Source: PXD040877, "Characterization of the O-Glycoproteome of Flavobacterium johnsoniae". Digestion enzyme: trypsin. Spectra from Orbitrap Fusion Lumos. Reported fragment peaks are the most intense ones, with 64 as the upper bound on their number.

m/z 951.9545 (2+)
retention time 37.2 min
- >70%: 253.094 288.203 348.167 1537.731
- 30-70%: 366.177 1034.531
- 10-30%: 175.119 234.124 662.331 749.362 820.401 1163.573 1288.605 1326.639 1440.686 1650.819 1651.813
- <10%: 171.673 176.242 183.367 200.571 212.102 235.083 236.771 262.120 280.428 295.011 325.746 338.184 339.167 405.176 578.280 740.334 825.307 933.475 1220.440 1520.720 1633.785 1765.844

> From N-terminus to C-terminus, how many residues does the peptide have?
Residues: 17.

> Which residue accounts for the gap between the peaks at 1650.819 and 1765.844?
Gap of 115.025 observed, consistent with residue mass 115.027 for aspartate (D).

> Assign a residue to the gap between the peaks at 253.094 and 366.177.
Observed difference: 113.083. Matching residue: leucine or isoleucine (L/I). Residue mass: 113.084.

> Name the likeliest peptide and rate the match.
{"HDLPNYETIASAGMDLR": "99%"}

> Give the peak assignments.
  175.12 y1
  288.20 y2
  662.33 y6
  749.36 y7
  820.40 y8
  933.48 y9
  1034.53 y10
  1163.57 y11
  1326.64 y12
  1440.69 y13
  1537.73 y14
  1650.82 y15
  1765.84 y16
  253.09 b2
  366.18 b3
  740.33 b6
  1520.72 y14-NH3
  1633.79 y15-NH3
  235.08 b2-H2O
  348.17 b3-H2O
  338.18 a3
  212.10 int. PN
  1651.81 y15 isotope

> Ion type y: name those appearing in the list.
y1, y2, y6, y7, y8, y9, y10, y11, y12, y13, y14, y15 and y16.

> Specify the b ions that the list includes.
b2, b3 and b6.

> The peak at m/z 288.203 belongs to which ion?
mz=288.203; ion=y2; description=the last 2 residues (LR), charge 1+